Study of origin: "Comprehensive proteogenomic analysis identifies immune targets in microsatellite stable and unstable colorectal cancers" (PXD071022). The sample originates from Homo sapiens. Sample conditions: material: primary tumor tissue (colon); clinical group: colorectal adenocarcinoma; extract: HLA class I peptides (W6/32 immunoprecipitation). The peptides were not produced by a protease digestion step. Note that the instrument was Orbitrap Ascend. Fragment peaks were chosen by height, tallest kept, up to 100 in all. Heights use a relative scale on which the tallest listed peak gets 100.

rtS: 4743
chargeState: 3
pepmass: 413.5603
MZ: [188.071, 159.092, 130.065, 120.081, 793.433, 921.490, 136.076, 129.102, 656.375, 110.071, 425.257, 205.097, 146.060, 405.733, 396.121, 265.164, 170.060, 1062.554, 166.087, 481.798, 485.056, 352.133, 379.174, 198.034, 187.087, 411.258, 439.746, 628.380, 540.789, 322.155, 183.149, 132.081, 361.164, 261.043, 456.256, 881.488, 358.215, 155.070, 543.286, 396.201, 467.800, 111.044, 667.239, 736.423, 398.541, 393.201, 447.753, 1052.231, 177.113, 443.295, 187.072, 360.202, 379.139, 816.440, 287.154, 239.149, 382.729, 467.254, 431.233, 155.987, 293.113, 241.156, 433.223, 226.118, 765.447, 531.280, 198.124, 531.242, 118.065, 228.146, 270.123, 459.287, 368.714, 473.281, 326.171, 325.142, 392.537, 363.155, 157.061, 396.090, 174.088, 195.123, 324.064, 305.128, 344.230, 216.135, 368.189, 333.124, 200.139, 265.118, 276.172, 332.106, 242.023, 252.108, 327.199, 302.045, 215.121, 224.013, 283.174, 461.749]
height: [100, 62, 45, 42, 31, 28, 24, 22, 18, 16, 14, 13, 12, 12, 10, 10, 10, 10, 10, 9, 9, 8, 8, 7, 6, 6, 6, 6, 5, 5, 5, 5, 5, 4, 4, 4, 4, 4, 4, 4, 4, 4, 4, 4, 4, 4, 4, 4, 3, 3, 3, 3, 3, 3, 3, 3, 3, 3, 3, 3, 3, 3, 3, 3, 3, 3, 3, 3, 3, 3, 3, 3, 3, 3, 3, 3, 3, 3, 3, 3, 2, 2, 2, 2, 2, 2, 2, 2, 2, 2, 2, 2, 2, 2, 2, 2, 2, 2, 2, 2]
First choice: RAIDSIHQLW
Estimated probability: 0.99
Elemental formula: C56H87N17O15
Mass error: +1.9 ppm
Matched intensity: 25%
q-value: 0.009
Observed mass: 1237.659 Da
Residues the ladder does not order: R1-A2, I3-D4
Explained peaks:
imm(H): 110.071
imm(W): 159.092
y1-H2O: 187.087
y1: 205.097
b2: 228.146
b4: 456.256
b5: 543.286
a6: 628.380
b6: 656.375
b7: 793.433
b8: 921.490